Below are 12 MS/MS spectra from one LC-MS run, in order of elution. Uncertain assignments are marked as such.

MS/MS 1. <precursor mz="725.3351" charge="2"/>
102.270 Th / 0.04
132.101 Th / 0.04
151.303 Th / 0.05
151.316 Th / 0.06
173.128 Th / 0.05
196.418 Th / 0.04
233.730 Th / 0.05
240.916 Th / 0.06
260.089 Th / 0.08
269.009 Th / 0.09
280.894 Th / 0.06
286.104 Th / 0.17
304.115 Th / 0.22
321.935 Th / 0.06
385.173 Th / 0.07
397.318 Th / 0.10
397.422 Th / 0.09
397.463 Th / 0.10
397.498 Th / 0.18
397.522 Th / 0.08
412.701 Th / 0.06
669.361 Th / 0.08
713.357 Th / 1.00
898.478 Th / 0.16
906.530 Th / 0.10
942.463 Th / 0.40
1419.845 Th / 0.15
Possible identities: no reliable match

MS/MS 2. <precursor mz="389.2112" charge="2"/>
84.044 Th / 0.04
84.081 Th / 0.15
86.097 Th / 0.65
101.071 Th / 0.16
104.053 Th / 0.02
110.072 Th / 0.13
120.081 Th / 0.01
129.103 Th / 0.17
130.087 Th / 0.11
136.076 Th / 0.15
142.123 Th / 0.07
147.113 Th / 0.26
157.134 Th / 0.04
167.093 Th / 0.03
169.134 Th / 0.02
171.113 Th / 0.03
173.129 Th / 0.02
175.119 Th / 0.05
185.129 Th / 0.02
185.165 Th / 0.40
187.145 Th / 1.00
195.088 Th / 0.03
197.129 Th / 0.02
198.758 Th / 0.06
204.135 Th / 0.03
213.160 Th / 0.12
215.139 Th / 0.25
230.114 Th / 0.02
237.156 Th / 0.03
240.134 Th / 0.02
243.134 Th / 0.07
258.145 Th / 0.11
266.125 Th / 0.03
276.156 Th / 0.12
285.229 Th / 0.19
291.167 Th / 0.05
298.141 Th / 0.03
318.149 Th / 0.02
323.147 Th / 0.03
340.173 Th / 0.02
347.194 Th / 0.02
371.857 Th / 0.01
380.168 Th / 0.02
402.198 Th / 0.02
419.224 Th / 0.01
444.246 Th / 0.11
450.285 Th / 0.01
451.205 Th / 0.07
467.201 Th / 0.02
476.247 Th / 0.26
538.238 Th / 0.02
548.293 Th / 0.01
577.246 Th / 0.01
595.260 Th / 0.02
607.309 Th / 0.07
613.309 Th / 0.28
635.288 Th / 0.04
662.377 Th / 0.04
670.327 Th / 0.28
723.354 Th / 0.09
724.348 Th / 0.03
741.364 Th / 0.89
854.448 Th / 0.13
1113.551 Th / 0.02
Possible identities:
* AVYPAEK [0.90]
Molecular formula: C36H56N8O11
Fragment assignments:
84.044 Th / 0.04 = imm(E-H2O)
84.081 Th / 0.15 = imm(K-NH3)
86.097 Th / 0.65 = ?
101.071 Th / 0.16 = ?
104.053 Th / 0.02 = ?
110.072 Th / 0.13 = ?
120.081 Th / 0.01 = ?
129.103 Th / 0.17 = y1-H2O
130.087 Th / 0.11 = y1-NH3
136.076 Th / 0.15 = imm(Y)
142.123 Th / 0.07 = ?
147.113 Th / 0.26 = y1
157.134 Th / 0.04 = ?
167.093 Th / 0.03 = ?
169.134 Th / 0.02 = ?
171.113 Th / 0.03 = b2
173.129 Th / 0.02 = ?
175.119 Th / 0.05 = ?
185.129 Th / 0.02 = ?
185.165 Th / 0.40 = ?
187.145 Th / 1.00 = ?
195.088 Th / 0.03 = ?
197.129 Th / 0.02 = ?
198.758 Th / 0.06 = ?
204.135 Th / 0.03 = ?
213.160 Th / 0.12 = ?
215.139 Th / 0.25 = ?
230.114 Th / 0.02 = ?
237.156 Th / 0.03 = ?
240.134 Th / 0.02 = ?
243.134 Th / 0.07 = ?
258.145 Th / 0.11 = y2-H2O
266.125 Th / 0.03 = ?
276.156 Th / 0.12 = y2
285.229 Th / 0.19 = ?
291.167 Th / 0.05 = ?
298.141 Th / 0.03 = ?
318.149 Th / 0.02 = ?
323.147 Th / 0.03 = ?
340.173 Th / 0.02 = ?
347.194 Th / 0.02 = y3
371.857 Th / 0.01 = ?
380.168 Th / 0.02 = ?
402.198 Th / 0.02 = ?
419.224 Th / 0.01 = ?
444.246 Th / 0.11 = y4
450.285 Th / 0.01 = ?
451.205 Th / 0.07 = ?
467.201 Th / 0.02 = ?
476.247 Th / 0.26 = ?
538.238 Th / 0.02 = ?
548.293 Th / 0.01 = ?
577.246 Th / 0.01 = ?
595.260 Th / 0.02 = ?
607.309 Th / 0.07 = y5
613.309 Th / 0.28 = ?
635.288 Th / 0.04 = ?
662.377 Th / 0.04 = ?
670.327 Th / 0.28 = ?
723.354 Th / 0.09 = ?
724.348 Th / 0.03 = ?
741.364 Th / 0.89 = ?
854.448 Th / 0.13 = ?
1113.551 Th / 0.02 = ?
Probable co-eluting peptide: TIVIAGHGQSGK (3+, m/z 389.89): 204.135 = y2, 215.139 = b2, 291.167 = y3, 419.224 = y4, 476.247 = y5, 613.309 = y6, 670.327 = y7, 741.364 = y8, 854.448 = y9

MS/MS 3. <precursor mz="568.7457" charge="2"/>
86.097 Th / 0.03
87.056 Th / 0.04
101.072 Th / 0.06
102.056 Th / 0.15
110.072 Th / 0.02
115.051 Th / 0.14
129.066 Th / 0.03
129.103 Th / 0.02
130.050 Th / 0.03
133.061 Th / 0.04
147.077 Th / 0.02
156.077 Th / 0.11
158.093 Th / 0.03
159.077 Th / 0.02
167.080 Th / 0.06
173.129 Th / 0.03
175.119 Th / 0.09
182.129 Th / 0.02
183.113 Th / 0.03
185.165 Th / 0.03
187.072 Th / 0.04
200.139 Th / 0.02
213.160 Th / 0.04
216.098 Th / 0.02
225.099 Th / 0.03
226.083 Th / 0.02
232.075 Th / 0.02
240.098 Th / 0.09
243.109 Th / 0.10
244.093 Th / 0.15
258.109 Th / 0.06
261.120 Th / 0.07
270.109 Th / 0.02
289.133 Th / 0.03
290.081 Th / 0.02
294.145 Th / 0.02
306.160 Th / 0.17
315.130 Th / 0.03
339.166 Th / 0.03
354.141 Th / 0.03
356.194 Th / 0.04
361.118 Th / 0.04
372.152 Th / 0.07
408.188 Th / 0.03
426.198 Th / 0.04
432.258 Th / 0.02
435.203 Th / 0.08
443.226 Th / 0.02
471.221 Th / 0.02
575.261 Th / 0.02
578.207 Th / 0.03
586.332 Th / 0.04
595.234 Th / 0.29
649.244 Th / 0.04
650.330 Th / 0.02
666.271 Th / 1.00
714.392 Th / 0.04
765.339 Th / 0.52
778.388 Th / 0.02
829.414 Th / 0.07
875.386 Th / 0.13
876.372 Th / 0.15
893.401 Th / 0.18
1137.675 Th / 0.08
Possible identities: none found

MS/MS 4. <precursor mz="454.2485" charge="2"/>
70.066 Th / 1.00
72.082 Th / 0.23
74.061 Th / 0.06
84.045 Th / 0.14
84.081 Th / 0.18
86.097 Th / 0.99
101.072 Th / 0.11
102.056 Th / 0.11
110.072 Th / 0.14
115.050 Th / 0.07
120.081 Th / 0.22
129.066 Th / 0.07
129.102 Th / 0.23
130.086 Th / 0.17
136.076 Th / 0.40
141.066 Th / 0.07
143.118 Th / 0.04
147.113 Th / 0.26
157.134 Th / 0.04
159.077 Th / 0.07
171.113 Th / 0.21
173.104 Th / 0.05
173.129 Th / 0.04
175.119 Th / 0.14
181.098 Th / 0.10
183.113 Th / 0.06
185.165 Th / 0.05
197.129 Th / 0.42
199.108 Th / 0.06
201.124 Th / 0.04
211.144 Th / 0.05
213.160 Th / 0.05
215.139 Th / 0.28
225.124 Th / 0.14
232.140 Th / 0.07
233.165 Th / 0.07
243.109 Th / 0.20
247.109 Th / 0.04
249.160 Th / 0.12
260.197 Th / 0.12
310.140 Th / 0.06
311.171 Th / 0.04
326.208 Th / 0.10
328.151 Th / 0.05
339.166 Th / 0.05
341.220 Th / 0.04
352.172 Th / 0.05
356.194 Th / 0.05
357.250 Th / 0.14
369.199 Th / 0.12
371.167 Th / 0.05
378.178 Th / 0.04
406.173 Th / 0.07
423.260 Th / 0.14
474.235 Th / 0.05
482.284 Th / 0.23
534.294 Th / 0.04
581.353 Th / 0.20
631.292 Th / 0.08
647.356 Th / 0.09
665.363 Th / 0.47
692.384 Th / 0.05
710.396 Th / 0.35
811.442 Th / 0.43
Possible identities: not identified

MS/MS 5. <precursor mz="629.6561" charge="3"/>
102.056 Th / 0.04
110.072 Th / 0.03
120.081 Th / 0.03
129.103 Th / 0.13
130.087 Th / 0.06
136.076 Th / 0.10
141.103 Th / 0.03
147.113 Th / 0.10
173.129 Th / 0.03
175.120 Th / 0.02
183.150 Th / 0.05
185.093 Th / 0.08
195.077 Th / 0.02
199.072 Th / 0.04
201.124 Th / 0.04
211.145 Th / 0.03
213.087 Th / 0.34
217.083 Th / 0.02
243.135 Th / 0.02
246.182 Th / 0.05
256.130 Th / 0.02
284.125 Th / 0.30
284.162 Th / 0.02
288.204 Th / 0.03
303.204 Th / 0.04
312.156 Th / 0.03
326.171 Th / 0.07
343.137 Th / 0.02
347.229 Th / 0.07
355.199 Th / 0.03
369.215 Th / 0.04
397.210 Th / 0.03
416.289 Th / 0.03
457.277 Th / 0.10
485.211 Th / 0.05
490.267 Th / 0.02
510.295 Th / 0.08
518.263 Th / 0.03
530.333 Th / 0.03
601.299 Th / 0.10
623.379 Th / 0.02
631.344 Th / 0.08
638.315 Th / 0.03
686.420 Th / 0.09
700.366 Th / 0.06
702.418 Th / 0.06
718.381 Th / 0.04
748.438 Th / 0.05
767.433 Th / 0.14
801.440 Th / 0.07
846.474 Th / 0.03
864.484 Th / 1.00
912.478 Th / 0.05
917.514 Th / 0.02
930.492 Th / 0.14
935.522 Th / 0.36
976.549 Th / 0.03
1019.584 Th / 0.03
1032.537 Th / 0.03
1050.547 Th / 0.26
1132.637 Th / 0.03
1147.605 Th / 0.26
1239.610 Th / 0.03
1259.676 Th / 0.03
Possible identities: none found

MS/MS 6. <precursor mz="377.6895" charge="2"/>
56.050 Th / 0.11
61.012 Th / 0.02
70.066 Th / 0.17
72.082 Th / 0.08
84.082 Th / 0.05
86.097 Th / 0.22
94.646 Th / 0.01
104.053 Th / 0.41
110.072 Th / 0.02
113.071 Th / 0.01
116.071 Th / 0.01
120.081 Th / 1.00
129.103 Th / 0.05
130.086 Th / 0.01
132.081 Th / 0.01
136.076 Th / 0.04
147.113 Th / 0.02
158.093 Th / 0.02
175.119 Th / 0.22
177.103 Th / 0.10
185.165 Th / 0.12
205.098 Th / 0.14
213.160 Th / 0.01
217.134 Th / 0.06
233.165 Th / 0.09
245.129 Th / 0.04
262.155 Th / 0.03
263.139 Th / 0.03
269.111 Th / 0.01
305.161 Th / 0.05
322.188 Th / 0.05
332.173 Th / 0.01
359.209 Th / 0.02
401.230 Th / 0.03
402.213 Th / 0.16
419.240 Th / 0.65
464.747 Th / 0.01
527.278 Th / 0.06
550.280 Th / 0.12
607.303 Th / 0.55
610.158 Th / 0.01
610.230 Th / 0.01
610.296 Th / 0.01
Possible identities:
* FGGTASSK [0.30]
Fragment assignments:
56.050 Th / 0.11 = ?
61.012 Th / 0.02 = ?
70.066 Th / 0.17 = ?
72.082 Th / 0.08 = ?
84.082 Th / 0.05 = imm(K-NH3)
86.097 Th / 0.22 = ?
94.646 Th / 0.01 = ?
104.053 Th / 0.41 = ?
110.072 Th / 0.02 = ?
113.071 Th / 0.01 = ?
116.071 Th / 0.01 = ?
120.081 Th / 1.00 = imm(F)
129.103 Th / 0.05 = y1-H2O
130.086 Th / 0.01 = y1-NH3
132.081 Th / 0.01 = ?
136.076 Th / 0.04 = ?
147.113 Th / 0.02 = y1
158.093 Th / 0.02 = ?
175.119 Th / 0.22 = ?
177.103 Th / 0.10 = a2
185.165 Th / 0.12 = ?
205.098 Th / 0.14 = b2
213.160 Th / 0.01 = ?
217.134 Th / 0.06 = ?
233.165 Th / 0.09 = ?
245.129 Th / 0.04 = ?
262.155 Th / 0.03 = ?
263.139 Th / 0.03 = ?
269.111 Th / 0.01 = ?
305.161 Th / 0.05 = ?
322.188 Th / 0.05 = ?
332.173 Th / 0.01 = ?
359.209 Th / 0.02 = ?
401.230 Th / 0.03 = ?
402.213 Th / 0.16 = ?
419.240 Th / 0.65 = ?
464.747 Th / 0.01 = ?
527.278 Th / 0.06 = ?
550.280 Th / 0.12 = y6
607.303 Th / 0.55 = y7
610.158 Th / 0.01 = ?
610.230 Th / 0.01 = ?
610.296 Th / 0.01 = ?

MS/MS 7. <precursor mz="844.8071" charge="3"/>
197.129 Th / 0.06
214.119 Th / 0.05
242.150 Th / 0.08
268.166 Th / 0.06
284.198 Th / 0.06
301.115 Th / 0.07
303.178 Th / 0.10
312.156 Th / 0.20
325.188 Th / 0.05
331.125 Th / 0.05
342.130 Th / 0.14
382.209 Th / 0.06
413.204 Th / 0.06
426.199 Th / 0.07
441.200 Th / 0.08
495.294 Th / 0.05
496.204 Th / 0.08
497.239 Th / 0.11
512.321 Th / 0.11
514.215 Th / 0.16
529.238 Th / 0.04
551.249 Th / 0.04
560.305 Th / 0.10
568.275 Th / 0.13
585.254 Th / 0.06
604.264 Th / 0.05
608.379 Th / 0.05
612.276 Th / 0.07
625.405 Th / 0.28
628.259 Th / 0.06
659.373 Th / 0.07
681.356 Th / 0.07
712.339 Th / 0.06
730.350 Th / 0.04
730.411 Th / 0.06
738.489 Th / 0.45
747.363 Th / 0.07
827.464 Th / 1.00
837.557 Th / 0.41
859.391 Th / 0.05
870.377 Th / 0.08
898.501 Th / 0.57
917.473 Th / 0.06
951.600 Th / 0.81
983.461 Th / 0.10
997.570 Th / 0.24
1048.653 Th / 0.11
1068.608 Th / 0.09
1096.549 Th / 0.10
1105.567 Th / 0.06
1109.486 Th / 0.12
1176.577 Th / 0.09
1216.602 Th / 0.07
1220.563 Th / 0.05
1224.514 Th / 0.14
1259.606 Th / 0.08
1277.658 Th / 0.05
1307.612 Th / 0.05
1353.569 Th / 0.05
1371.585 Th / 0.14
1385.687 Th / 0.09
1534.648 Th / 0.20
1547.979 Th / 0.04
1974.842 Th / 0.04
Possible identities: none found

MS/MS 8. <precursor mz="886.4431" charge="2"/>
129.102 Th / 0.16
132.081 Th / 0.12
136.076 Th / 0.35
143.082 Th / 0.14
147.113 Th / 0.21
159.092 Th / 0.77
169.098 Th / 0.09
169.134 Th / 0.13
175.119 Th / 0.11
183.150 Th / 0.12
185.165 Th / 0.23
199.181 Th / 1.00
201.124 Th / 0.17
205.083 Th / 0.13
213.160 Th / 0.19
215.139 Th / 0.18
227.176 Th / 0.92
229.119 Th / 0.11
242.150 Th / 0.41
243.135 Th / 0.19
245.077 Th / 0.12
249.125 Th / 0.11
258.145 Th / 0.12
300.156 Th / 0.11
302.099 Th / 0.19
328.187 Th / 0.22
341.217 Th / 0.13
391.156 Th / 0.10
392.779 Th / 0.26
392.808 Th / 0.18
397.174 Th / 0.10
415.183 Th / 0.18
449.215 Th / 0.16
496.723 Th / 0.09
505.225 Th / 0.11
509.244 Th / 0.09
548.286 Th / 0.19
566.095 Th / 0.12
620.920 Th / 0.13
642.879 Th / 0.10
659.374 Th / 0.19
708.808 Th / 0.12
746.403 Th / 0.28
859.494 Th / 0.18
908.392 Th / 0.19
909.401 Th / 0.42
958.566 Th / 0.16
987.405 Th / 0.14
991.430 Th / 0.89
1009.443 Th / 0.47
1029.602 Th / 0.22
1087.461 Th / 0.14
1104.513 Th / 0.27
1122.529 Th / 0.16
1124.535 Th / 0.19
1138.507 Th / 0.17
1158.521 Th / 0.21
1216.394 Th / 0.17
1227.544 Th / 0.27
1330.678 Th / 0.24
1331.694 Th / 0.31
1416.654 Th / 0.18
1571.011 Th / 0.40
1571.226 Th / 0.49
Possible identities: no reliable match

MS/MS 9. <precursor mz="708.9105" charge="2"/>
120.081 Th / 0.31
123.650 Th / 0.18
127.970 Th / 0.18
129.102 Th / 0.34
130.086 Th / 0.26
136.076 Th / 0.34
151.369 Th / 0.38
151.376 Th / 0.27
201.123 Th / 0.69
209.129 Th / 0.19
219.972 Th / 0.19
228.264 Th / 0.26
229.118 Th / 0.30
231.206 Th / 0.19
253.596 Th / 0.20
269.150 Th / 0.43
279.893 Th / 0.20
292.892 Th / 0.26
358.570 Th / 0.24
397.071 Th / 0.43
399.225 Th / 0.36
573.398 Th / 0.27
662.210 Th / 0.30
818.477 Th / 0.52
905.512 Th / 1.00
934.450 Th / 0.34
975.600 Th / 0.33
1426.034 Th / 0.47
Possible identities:
* LGLDLSGGMSIIIK [0.90]
Molecular formula: C63H113N15O19S
Fragment assignments:
120.081 Th / 0.31 = ?
123.650 Th / 0.18 = ?
127.970 Th / 0.18 = ?
129.102 Th / 0.34 = y1-H2O
130.086 Th / 0.26 = y1-NH3
136.076 Th / 0.34 = ?
151.369 Th / 0.38 = ?
151.376 Th / 0.27 = ?
201.123 Th / 0.69 = ?
209.129 Th / 0.19 = ?
219.972 Th / 0.19 = ?
228.264 Th / 0.26 = ?
229.118 Th / 0.30 = ?
231.206 Th / 0.19 = ?
253.596 Th / 0.20 = ?
269.150 Th / 0.43 = ?
279.893 Th / 0.20 = ?
292.892 Th / 0.26 = ?
358.570 Th / 0.24 = ?
397.071 Th / 0.43 = ?
399.225 Th / 0.36 = b4
573.398 Th / 0.27 = y5
662.210 Th / 0.30 = ?
818.477 Th / 0.52 = y8
905.512 Th / 1.00 = y9
934.450 Th / 0.34 = ?
975.600 Th / 0.33 = ?
1426.034 Th / 0.47 = ?

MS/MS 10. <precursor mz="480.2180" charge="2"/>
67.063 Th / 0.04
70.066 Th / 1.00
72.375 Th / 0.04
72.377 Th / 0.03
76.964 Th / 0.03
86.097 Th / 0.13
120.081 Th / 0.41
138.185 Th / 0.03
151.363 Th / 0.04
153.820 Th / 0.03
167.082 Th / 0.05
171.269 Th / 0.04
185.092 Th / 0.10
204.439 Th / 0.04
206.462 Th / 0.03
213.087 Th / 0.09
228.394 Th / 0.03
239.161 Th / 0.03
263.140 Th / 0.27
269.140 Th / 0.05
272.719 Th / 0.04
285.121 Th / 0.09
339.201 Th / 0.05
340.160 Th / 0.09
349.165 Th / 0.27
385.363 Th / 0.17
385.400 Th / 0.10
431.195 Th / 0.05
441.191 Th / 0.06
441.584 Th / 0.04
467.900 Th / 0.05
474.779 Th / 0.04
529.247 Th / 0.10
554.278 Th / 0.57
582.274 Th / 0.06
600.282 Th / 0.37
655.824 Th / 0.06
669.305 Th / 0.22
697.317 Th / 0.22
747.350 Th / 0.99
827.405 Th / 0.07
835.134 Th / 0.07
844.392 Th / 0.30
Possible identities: not identified

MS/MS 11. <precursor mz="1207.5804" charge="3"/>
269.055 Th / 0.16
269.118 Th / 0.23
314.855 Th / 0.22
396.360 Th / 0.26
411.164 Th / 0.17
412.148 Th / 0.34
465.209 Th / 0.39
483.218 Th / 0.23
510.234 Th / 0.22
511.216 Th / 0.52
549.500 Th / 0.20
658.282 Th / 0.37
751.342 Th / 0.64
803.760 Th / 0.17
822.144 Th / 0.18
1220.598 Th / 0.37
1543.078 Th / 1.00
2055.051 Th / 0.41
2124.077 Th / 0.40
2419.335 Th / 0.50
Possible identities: no confident match

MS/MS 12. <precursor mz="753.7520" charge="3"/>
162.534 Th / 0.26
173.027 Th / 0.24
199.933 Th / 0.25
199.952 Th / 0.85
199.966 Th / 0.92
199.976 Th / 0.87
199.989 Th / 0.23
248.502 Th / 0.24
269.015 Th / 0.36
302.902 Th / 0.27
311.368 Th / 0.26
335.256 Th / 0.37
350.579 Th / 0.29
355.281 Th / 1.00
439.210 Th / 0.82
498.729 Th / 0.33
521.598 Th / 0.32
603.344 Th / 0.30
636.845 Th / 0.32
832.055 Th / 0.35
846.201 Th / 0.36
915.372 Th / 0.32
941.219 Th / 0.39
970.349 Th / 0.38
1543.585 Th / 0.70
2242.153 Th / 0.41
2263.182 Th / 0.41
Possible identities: unknown

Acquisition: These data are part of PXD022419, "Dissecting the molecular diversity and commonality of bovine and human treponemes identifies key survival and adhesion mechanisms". Conditions of this sample: organism: Treponema phagedenis; material: cell pellet. Proteolysis: trypsin. Spectrometer: Q Exactive.